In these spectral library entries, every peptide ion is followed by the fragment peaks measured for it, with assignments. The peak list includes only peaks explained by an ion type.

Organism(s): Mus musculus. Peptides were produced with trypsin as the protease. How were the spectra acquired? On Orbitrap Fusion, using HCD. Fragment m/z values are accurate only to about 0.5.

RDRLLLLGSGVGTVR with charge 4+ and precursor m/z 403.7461
129.08 194 [a1] | 175.05 408 [y1] | 257.13 148 [y2-NH3] | 272.07 72 [b2] | 274.20 159 [y2] |
327.81 84 [b5(2+)] | 375.26 147 [y3] | 384.28 352 [b6(2+)] | 414.24 210 [y4-H2O or y9-H2O(2+)] | 432.23 999 [y4] |
440.85 178 [b7(2+)] | 469.34 339 [b8(2+)] | 503.79 251 [b9-H2O(2+)] | 512.92 341 [b9(2+)] | 527.49 801 [y11-H2O(2+)] |
532.43 254 [b10-H2O(2+)] | 541.39 925 [b10(2+) or b4] | 637.34 95 [b5-NH3] | 638.37 32 [b5-NH3+i] | 750.49 89 [b6-NH3]
P(correct): 0.99

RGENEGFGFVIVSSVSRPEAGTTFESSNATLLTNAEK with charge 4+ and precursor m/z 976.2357
461.17 192 [y4] | 547.40 432 [b10(2+)] | 562.29 384 [y5] | 603.84 410 [b11(2+)] | 653.48 252 [b12(2+)] |
675.39 460 [y6] | 676.28 202 [y6+i] | 847.31 250 [b8] | 889.50 611 [y8] | 890.47 233 [y8+i] |
911.71 999 [b17(2+)] | 994.46 391 [b9] | 1005.37 646 [b29(3+)] | 1060.24 328 [b20(2+)] | 1074.60 356 [y10] |
1075.67 267 [y10+i] | 1093.63 559 [b10] | 1139.42 245 [b22(2+)] | 1161.55 296 [y11] | 1180.77 439 [b23-H2O(2+)] |
1189.83 809 [b23(2+)] | 1248.78 264 [y12] | 1299.48 276 [y25(2+)] | 1327.82 466 [b25(2+)] | 1377.76 198 [y13]
P(correct): 0.99

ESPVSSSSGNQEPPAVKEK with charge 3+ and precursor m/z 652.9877
129.08 311 [y1-H2O] | 189.06 193 [a2] | 276.15 169 [y2] | 296.10 303 [b3-H2O] | 384.78 343 [y7(2+)] |
395.14 156 [b4-H2O] | 404.17 174 [y3] | 581.02 306 [y17(3+)] | 729.57 331 [y14(2+)] | 768.42 909 [y7] |
773.03 999 [y15(2+)] | 871.13 440 [y17(2+)]
P(correct): 0.99